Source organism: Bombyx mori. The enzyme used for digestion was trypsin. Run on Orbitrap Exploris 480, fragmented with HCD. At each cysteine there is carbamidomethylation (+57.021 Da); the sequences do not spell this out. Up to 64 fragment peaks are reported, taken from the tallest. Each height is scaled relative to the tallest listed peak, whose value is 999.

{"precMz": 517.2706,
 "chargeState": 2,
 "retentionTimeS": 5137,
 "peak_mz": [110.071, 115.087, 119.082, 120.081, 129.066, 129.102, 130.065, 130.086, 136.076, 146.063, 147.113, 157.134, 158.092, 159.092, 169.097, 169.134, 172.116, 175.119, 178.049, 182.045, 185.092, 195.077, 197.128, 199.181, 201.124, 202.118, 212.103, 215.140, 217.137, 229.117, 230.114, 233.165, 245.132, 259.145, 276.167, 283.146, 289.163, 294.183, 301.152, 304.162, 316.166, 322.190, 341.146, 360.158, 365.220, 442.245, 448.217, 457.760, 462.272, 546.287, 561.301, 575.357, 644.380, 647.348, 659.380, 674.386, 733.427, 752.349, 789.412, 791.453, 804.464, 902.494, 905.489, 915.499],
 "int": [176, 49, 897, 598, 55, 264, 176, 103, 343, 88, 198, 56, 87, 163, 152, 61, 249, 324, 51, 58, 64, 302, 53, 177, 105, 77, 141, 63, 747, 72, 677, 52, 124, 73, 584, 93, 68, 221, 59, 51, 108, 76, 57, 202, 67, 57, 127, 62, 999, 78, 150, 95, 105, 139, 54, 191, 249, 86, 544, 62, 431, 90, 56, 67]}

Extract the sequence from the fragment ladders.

Precursor: m/z 517.2706; charge: 2+; neutral mass: 1032.527 Da.

y ladder from the C-terminus, baseline water + proton = 19.018:
y1 175.119: +156.101 = R
y2 276.167: +101.048 = T
y4 448.217: +172.050 = a gap consistent with D + G
y5 561.301: +113.084 = L/I
y6 674.386: +113.085 = L/I
y7 789.412: +115.026 = D
y8 902.494: +113.082 = L/I
Subtract the last y ion from the whole peptide (MH+): 131.04 = M

The b ions, taken from the N-terminus, build up from a proton (1.007):
b2 245.132: +244.125 = a gap consistent with F + P, or L/I + M
b3 360.158: +115.026 = D

What the steps support is MLDLL(172.050 Da)TR; they leave the rest open. Mass does not tell L from I, so L stands for either.

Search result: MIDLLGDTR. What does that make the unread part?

GD weighs 172.048, for the gap of 172.050.
Whole peptide: calculated 1032.527 Da, measured 1032.527.

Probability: 0.99
Fragment matches: 158.092 is y1-NH3 | 175.119 is y1 | 217.137 is a2 | 245.132 is b2 | 276.167 is y2 | 360.158 is b3 | 448.217 is y4 | 561.301 is y5 | 674.386 is y6 | 789.412 is y7 | 902.494 is y8